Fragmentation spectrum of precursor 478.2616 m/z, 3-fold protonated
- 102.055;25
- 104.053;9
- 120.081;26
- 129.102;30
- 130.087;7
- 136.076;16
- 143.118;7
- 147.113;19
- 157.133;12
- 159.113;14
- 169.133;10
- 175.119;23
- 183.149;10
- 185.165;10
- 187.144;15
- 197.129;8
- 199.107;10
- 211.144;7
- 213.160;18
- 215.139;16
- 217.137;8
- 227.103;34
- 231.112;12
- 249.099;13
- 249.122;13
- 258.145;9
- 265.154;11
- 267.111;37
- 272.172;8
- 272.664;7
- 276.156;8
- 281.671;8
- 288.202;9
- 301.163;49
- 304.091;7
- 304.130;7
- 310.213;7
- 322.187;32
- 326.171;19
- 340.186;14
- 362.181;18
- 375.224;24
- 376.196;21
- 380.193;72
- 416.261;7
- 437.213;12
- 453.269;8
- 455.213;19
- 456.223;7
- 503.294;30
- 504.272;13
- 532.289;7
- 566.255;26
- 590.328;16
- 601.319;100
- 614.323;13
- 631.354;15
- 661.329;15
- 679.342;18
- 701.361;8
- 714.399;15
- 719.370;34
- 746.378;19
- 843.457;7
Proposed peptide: EHLPIELPEVEK [near certain]
PTMs: none; Molecular formula: C65H105N15O21; Error: +1.4 ppm; Matched intensity: 55%; Source protein: Leucine--tRNA ligase (leuS, A0ABY0UZJ3); Residues whose order the peaks leave open: E1-H2, P4-I5
Interpreted peaks:
- 102.055;25 = a1
- 104.053;9 = none
- 120.081;26 = none
- 129.102;30 = y1-H2O
- 130.087;7 = y1-NH3
- 136.076;16 = none
- 143.118;7 = none
- 147.113;19 = y1
- 157.133;12 = none
- 159.113;14 = none
- 169.133;10 = none
- 175.119;23 = none
- 183.149;10 = internal LP-CO
- 185.165;10 = none
- 187.144;15 = none
- 197.129;8 = none
- 199.107;10 = internal PE-CO
- 211.144;7 = internal LP
- 213.160;18 = none
- 215.139;16 = none
- 217.137;8 = none
- 227.103;34 = internal PE
- 231.112;12 = none
- 249.099;13 = b2-H2O
- 249.122;13 = none
- 258.145;9 = y2-H2O
- 265.154;11 = none
- 267.111;37 = b2
- 272.172;8 = none
- 272.664;7 = none
- 276.156;8 = y2
- 281.671;8 = none
- 288.202;9 = none
- 301.163;49 = y5^2+
- 304.091;7 = none
- 304.130;7 = none
- 310.213;7 = none
- 322.187;32 = none
- 326.171;19 = internal PEV
- 340.186;14 = internal PIE
- 362.181;18 = b3-H2O
- 375.224;24 = y3
- 376.196;21 = none
- 380.193;72 = b3
- 416.261;7 = none
- 437.213;12 = none
- 453.269;8 = internal LPIE
- 455.213;19 = internal PEVE
- 456.223;7 = none
- 503.294;30 = none
- 504.272;13 = y4
- 532.289;7 = none
- 566.255;26 = none
- 590.328;16 = b5
- 601.319;100 = y5
- 614.323;13 = none
- 631.354;15 = none
- 661.329;15 = none
- 679.342;18 = none
- 701.361;8 = b6-H2O
- 714.399;15 = y6
- 719.370;34 = b6
- 746.378;19 = none
- 843.457;7 = y7

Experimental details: The sample is from Maribacter sp. MAR_2009_72. The study asks how particle-associated Maribacter strains degrade laminarin without a canonical polysaccharide utilization locus. Maribacter sp. MAR_2009_72 was grown on limiting casamino acids alone or with added laminarin, glucose or galactose, in triplicate cultures, and whole-cell proteomes were compared. The protein sample was treated with trypsin for digestion. Tandem mass spectra were obtained on Q Exactive HF by means of HCD fragmentation.